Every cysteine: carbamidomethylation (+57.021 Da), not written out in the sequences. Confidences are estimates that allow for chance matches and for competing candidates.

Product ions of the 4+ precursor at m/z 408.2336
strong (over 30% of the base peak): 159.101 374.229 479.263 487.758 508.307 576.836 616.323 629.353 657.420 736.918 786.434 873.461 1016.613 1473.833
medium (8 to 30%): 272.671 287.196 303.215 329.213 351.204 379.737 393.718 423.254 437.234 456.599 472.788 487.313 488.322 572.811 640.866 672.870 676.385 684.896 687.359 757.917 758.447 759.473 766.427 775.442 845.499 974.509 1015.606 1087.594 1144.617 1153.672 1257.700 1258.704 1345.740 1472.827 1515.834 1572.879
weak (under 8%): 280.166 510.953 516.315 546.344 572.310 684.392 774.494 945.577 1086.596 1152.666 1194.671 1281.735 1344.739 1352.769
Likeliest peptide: VYAQHAVSTLGISKR
Probability correct: 0.99
Other possibilities: n/a
Molecular formula: C72H120N22O21
Error: +3.3 ppm
Bond coverage: 14 of 14
Protein match: Inactive hydroxysteroid dehydrogenase-like protein 1 (Hsdl1, Q8BTX9)
Species: Mus musculus
Precursor neutral mass: 1628.905 Da
Residues whose order the peaks leave open: none
Fragment ions: 303.215 y2 | 159.101 z1 | 287.196 z2 | 374.229 z3 | 487.313 z4 | 272.671 z5 2+ | 657.420 z6 | 329.213 z6 2+ | 379.737 z7 2+ | 845.499 z8 | 423.254 z8 2+ | 472.788 z9 2+ | 1015.606 z10 | 508.307 z10 2+ | 1152.666 z11 | 576.836 z11 2+ | 640.866 z12 2+ | 676.385 z13 2+ | 757.917 z14 2+ | 280.166 c2 | 351.204 c3 | 479.263 c4 | 616.323 c5 | 687.359 c6 | 786.434 c7 | 393.718 c7 2+ | 873.461 c8 | 437.234 c8 2+ | 974.509 c9 | 487.758 c9 2+ | 1087.594 c10 | 1144.617 c11 | 572.811 c11 2+ | 1257.700 c12 | 629.353 c12 2+ | 1344.739 c13 | 672.870 c13 2+ | 1472.827 c14 | 736.918 c14 2+ | 488.322 z4+H | 759.473 z7+H | 945.577 z9+H | 1016.613 z10+H | 1153.672 z11+H | 1281.735 z12+H | 1352.769 z13+H | 1515.834 z14+H | 1258.704 c12 iso1

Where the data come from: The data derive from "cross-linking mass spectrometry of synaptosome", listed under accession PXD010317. The biological material was derived from Mus musculus. Experimental condition: run type: fraction series; strain: C57BL/6; material: cerebellum; extract: synaptosome fraction; treatment: DSSO cross-linking; fraction: SCX fraction 19. The protease used was trypsin. Note that the data were acquired on LTQ Orbitrap Elite with ETD fragmentation.